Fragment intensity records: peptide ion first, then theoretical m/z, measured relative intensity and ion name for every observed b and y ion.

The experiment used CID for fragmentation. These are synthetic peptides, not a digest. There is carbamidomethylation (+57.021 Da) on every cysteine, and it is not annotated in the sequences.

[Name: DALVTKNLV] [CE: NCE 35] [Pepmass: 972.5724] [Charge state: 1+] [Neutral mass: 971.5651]
#peak_mz	abundance	annotation
300.155	8.4	b3
345.213	0.9	y3
399.224	14.5	b4
473.308	12.4	y4
500.271	20.2	b5
574.356	36.0	y5
628.366	7.4	b6
673.424	9.5	y6
742.409	43.7	b7
786.508	7.4	y7
855.493	100.0	b8
857.545	19.0	y8
//

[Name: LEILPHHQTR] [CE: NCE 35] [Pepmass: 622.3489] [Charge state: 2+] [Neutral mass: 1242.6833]
#peak_mz	abundance	annotation
175.119	0.2	y1
243.134	21.0	b2
276.167	1.8	y2
339.675	9.3	y5(2+)
352.211	0.1	b6(2+)
356.218	23.2	b3
388.202	21.5	y6(2+)
404.225	5.3	y3
444.744	8.7	y7(2+)
469.302	4.6	b4
501.286	20.6	y8(2+)
535.293	0.4	b9(2+)
541.284	13.8	y4
565.807	4.5	y9(2+)
566.355	4.5	b5
678.343	4.6	y5
703.414	3.7	b6
775.396	100.0	y6
840.473	3.2	b7
888.480	8.5	y7
968.531	3.1	b8
1001.564	3.9	y8
1069.579	1.4	b9
1130.607	0.1	y9
//

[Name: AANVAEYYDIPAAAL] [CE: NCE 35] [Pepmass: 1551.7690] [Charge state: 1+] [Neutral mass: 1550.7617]
#peak_mz	abundance	annotation
442.266	0.6	y5
555.350	1.1	y6
556.273	0.9	b6
670.377	0.3	y7
719.336	2.9	b7
833.440	1.8	y8
882.399	5.0	b8
996.504	2.9	y9
997.426	12.0	b9
1110.510	100.0	b10
1125.546	0.5	y10
1196.583	0.5	y11
1207.563	1.5	b11
1278.600	5.0	b12
1295.652	0.2	y12
1349.637	31.1	b13
1409.695	0.4	y13
1420.674	43.5	b14
1480.732	0.1	y14
//